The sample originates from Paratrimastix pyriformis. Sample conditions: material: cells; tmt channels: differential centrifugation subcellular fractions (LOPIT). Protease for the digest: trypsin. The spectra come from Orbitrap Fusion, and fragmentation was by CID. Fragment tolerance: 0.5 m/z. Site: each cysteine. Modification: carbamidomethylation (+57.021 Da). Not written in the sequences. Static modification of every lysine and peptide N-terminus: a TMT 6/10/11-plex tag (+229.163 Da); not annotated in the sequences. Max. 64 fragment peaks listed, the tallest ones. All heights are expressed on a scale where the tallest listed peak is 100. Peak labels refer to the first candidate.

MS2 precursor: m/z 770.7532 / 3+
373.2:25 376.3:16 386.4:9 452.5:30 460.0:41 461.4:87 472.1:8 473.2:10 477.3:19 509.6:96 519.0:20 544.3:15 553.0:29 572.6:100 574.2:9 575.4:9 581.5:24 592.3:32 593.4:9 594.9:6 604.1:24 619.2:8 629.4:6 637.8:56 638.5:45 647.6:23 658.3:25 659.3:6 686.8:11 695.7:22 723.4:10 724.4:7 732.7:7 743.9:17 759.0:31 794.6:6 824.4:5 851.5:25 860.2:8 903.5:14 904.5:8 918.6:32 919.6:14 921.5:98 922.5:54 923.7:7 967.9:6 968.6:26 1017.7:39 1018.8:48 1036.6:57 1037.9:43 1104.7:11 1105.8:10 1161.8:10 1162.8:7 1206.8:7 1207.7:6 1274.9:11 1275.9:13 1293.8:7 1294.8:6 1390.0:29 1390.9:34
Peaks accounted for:
  572.6 b10-18^2
  921.5 y6
  461.4 y6^2
  1036.6 y7
  637.8 b11^2
  922.5 y6 isotope
  460.0 b7^2
  1017.7 b8
  592.3 y3
  918.6 b7
  553.0 b9^2
  1390.0 b12
  658.3 b5
  604.1 y9^2
  581.5 b10^2
  647.6 y10^2
  695.7 b12^2
  519.0 y7^2
  477.3 y2
  743.9 b13^2
  376.3 y1
  903.5 y6-18
  1104.7 b9
  1274.9 b11
  723.4 y4
  1161.8 b10
  473.2 b3
  575.4 y3-17 or y8^2
  386.4 b6^2
  593.4 y3 isotope
  860.2 b15^2
  1162.8 b10 isotope
  1206.8 y9
  1293.8 y10
  794.6 b14^2
  594.9 y9-18^2
  659.3 b5 isotope
  967.9 b17^2
  1294.8 y10 isotope
  1207.7 y9 isotope
  824.4 y5
Match: SGVANLFVSGLDPTMDTK, very high
Molecular formula: C96[13C]8H170N22[15N]2O32S
Precursor error: +1.5 ppm
Intensity explained: 66%
Cleavages seen: 14 of 17
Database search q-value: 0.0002